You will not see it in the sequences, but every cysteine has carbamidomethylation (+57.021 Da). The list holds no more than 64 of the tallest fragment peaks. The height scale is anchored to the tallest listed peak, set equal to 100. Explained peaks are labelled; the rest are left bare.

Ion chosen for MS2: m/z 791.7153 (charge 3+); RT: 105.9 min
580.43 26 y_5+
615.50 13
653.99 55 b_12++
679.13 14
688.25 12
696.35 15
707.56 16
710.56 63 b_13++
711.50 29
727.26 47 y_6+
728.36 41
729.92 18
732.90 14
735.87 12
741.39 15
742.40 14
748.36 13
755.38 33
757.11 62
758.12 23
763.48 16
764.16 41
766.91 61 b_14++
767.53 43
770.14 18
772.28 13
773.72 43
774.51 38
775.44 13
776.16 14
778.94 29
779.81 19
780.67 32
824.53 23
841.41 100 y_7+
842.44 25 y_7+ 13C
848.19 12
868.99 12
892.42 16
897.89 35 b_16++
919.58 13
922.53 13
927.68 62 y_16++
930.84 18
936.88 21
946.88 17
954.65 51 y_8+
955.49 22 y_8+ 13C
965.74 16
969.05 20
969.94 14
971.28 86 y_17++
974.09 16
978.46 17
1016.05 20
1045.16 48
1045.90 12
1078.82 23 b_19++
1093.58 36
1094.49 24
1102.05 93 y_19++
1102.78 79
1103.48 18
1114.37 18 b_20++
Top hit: GIDFSADTIEKELLNFCSDAK
Confidence: very strong, 99%
Modifications: only the fixed ones; Calculated monoisotopic mass: 2372.1206 Da; Precursor mass error: +1.5 ppm; Intensity explained: 41%; Backbone bonds with an ion: 10 of 20; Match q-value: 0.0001; Neutral mass: 2372.124 Da; Order not shown by the fragments: G1-I2, D3-F4, A6-E12, C17-D19

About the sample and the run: Sample species: Mus musculus. Proteomic study of mouse soleus muscle under altered gravity (spaceflight, hypergravity and hindlimb unloading) to find gravity-responsive proteins linked to muscle and bone loss. Muscles from male C57BL/6J mice were analysed against matched controls, and soluble and insoluble protein fractions appear to have been measured separately. Digestion was done with trypsin. Data were collected with CID fragmentation on LTQ Orbitrap Elite. Low-resolution MS/MS; allow 0.5 m/z on fragment masses.